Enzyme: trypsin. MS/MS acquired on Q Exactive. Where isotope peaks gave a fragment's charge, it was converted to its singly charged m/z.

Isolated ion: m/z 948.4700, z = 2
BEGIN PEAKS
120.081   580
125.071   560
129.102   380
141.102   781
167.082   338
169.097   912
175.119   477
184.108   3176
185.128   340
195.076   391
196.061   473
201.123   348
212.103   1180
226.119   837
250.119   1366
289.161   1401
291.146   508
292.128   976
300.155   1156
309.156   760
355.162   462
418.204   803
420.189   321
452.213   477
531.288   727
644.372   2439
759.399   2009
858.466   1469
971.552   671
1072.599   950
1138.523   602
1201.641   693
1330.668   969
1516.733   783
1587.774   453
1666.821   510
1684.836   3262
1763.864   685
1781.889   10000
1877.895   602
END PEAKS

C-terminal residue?
R, that is, arginine.

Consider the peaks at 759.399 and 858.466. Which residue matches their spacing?
Gap: 99.067 | Match: valine (V) | Residue mass: 99.068

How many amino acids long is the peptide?
17 residues in total.

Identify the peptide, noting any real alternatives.
NPPAGEEETLVDLLENR
Confidence: 0.99

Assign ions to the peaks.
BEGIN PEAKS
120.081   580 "?"
125.071   560 "?"
129.102   380 "?"
141.102   781 "int(PA-CO)"
167.082   338 "?"
169.097   912 "int(PA)"
175.119   477 "y1"
184.108   3176 "a2"
185.128   340 "?"
195.076   391 "b2-NH3"
196.061   473 "?"
201.123   348 "?"
212.103   1180 "b2"
226.119   837 "int(PAG)"
250.119   1366 "?"
289.161   1401 "y2"
291.146   508 "b3-H2O"
292.128   976 "b3-NH3"
300.155   1156 "?"
309.156   760 "b3"
355.162   462 "int(PAGE)"
418.204   803 "y3"
420.189   321 "b5-NH3"
452.213   477 "int(PPAGE)"
531.288   727 "y4"
644.372   2439 "y5"
759.399   2009 "y6"
858.466   1469 "y7"
971.552   671 "y8"
1072.599   950 "y9"
1138.523   602 "?"
1201.641   693 "y10"
1330.668   969 "?"
1516.733   783 "?"
1587.774   453 "y14"
1666.821   510 "y15-H2O"
1684.836   3262 "y15"
1763.864   685 "y16-H2O"
1781.889   10000 "y16"
1877.895   602 "?"
END PEAKS